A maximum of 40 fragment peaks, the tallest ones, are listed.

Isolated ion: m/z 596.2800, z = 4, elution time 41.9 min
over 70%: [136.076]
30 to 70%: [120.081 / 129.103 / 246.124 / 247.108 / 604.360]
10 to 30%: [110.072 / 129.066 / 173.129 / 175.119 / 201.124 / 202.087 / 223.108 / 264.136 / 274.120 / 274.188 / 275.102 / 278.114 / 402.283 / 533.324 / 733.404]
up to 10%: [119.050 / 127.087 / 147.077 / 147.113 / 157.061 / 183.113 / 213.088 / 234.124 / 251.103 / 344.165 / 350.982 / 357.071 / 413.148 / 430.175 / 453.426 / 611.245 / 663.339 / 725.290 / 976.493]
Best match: QYSSYNFFRPDNEEAMKVR selected as M+1
Certainty: 90%
Mods: none
Monoisotopic mass: 2380.0906 Da
Backbone bonds with an ion: 7 of 18
Source protein: 6-phosphofructo-2-kinase/fructose-2,6-bisphosphatase 3 (PFKFB3, Q16875)
Location: 81-99
Precursor neutral mass: 2381.091 Da (M+1 peak)
Order taken from the database: Q1-D11, N12-E13
Identified fragments:
| m/z | ion |
|---|---|
| 175.119 | y1 +R |
| 274.188 | y2 +V |
| 402.283 | y3 +K |
| 533.324 | y4 +M |
| 604.360 | y5 +A |
| 733.404 | y6 +E |
| 976.493 | y8 +NE |
| 274.120 | b2-H2O |
| 275.102 | b2-NH3 |
| 611.245 | b5-H2O |
| 725.290 | b6-H2O |
| 264.136 | a2 |
| 213.088 | PD internal |
| 223.108 | YS-CO internal |
| 251.103 | YS internal |
| 278.114 | YN internal |
| 120.081 | immonium F |
| 136.076 | immonium Y |

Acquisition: Species: Homo sapiens. enzyme=trypsin. Fragmentation | HCD.